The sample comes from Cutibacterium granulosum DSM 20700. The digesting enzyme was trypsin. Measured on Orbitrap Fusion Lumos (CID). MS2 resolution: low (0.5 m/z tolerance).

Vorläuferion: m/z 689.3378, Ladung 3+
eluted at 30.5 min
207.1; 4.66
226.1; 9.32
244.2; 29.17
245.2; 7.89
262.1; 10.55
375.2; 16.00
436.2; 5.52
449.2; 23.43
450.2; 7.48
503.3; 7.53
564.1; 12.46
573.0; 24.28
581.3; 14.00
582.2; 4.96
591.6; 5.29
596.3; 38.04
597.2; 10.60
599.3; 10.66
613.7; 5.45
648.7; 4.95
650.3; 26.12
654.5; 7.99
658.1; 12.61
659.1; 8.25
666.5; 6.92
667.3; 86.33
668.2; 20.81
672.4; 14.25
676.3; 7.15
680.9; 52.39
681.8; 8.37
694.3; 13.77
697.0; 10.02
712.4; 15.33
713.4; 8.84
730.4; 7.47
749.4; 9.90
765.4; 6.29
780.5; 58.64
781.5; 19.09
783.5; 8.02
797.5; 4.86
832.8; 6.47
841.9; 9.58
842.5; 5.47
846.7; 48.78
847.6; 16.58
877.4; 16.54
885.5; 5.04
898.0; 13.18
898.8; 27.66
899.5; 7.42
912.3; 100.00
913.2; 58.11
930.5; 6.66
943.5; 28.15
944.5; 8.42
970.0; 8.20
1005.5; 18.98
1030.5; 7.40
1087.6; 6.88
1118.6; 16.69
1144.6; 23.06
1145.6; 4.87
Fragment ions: {"244.2": "y2", "375.2": "y3", "885.5": "y8", "596.3": "b6", "797.5": "b9", "591.6": "b12^2+", "697.0": "b14^2+", "846.7": "b17^2+", "912.3": "b18^2+", "226.1": "y2-H2O", "712.4": "a8", "780.5": "b9-NH3 or b16^2+", "597.2": "b6 M+1"}
Assignment: MPRPGGGSGMPRPNPAMMPK
Confidence in the match: strong
Chemical formula: C86H144N28O23S4
Protein's organism: Cutibacterium granulosum
Precursor neutral mass: 2064.992 Da